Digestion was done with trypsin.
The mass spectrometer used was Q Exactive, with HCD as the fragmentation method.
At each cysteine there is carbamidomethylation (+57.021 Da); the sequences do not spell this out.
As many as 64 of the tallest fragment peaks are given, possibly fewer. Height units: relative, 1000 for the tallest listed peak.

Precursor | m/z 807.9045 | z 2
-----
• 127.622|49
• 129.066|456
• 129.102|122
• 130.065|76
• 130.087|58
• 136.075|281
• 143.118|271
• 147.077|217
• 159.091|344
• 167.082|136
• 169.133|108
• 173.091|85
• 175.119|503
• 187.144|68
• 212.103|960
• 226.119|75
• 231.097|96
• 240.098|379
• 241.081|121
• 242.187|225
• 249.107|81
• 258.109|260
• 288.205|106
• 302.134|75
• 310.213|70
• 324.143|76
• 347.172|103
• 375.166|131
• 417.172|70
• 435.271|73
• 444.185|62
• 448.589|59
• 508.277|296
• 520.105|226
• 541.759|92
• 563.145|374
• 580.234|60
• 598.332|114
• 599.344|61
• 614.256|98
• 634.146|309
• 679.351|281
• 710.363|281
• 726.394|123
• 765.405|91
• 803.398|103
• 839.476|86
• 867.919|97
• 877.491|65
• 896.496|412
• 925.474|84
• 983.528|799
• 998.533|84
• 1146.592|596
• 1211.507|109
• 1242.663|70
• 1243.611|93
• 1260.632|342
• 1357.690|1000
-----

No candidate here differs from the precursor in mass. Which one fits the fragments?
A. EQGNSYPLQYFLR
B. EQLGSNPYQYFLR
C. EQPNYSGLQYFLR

Answer: C, EQPNYSGLQYFLR.

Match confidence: firm, 99%
Fragment annotation:
- immonium Y, 136.075
- y1, 175.119
- internal PN, 212.103
- internal QP, 226.119
- b2-H2O, 240.098
- b2-NH3, 241.081
- b2, 258.109
- y2, 288.205
- internal PNY, 375.166
- y3, 435.271
- y4, 598.332
- b5-H2O, 614.256
- y11^2, 679.351
- y5, 726.394
- y6, 839.476
- y7, 896.496
- y8, 983.528
- y9, 1146.592
- y10-NH3, 1243.611
- y10, 1260.632
- y11, 1357.690